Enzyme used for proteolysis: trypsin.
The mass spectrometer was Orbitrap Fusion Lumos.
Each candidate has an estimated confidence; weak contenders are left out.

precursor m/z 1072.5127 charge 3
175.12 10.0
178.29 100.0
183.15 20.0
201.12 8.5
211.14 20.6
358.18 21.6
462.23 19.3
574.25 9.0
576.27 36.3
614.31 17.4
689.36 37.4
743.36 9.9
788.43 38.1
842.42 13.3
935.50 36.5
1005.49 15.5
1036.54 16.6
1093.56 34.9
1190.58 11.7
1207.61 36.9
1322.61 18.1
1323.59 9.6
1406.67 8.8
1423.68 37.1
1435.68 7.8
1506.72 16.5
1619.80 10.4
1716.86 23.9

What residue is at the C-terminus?
Arginine, symbol R.

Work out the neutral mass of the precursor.
A neutral mass of 3214.516 Da follows from (m/z − 1.00728) × 3.

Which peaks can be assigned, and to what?
175.12 = y1 +R, 462.23 = y4 +GTE, 576.27 = y5 +N, 689.36 = y6 +I, 788.43 = y7 +V, 935.50 = y8 +F, 1036.54 = y9 +T, 1093.56 = y10 +G, 1207.61 = y11 +N, 1423.68 = y13 +TD, 614.31 = b5, 743.36 = b6 +E, 842.42 = b7 +V, 1005.49 = b8 +Y, 1435.68 = b12, 1190.58 = y11-17, 1406.67 = y13-17, 1506.72 = y14-64, 1619.80 = y15-64, 1716.86 = y16-64, 201.12 = a2, 183.15 = internal IP-28, 211.14 = internal IP, 358.18 = internal PLM[+15.9949], 574.25 = internal PLM[+15.9949]TD

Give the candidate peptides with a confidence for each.
* DIKEQEVYMGEIPLM[+15.9949]TDNGTFVINGTER (confidence 90%)
* DIKEQEVYM[+15.9949]GEIPLMTDNGTFVINGTER (confidence 10%)
Localization is not certain.

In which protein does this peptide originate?
DNA-directed RNA polymerase subunit beta (rpoB, P0A8V4), residues 116 to 143.

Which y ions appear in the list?
y1, y4, y5, y6, y7, y8, y9, y10, y11 and y13.

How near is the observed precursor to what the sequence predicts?
Error 0.0 ppm vs. calculated m/z 1072.5127.

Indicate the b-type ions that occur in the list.
b5, b6, b7, b8 and b12.